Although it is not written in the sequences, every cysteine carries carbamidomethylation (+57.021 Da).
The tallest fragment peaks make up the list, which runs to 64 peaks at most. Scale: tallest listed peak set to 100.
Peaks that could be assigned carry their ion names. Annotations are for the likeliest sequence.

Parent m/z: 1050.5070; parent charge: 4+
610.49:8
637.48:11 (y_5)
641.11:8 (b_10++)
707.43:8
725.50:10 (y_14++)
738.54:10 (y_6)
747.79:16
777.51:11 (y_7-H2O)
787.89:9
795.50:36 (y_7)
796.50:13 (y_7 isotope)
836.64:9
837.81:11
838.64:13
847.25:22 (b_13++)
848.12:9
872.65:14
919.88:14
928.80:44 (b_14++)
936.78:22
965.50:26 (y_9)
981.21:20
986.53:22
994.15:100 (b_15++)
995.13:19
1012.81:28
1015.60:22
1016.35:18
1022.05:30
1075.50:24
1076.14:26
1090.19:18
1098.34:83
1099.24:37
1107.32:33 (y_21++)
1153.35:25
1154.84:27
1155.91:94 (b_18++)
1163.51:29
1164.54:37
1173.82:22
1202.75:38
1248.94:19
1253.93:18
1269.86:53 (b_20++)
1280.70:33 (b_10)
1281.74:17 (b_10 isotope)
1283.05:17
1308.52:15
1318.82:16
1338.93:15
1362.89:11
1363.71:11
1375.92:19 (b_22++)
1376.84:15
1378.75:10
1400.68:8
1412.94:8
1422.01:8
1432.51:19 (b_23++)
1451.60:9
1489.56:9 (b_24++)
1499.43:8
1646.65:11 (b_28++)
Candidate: FLYDDNQRVEPEWYMPIIPMVLINGAEGIGTGWSCK
ID confidence: strong, 90%
Runners-up: -
Chemical formula: C191H284N46O55S3
Calculated monoisotopic mass: 4198.0002 Da
Share of listed intensity explained: 41%
Backbone bonds with an ion: 14 of 35
Organism: Gallus gallus
Measured neutral mass: 4197.999 Da
Order not shown by the fragments: F1-E10, P11-W13, P16-I18, P19-M20, V21-L22, G25-E27, G32-K36

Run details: The sample is from Gallus gallus. The protease here was trypsin. What were the spectra measured on? LTQ Orbitrap Velos. Expect fragment mass errors of up to 0.5 m/z.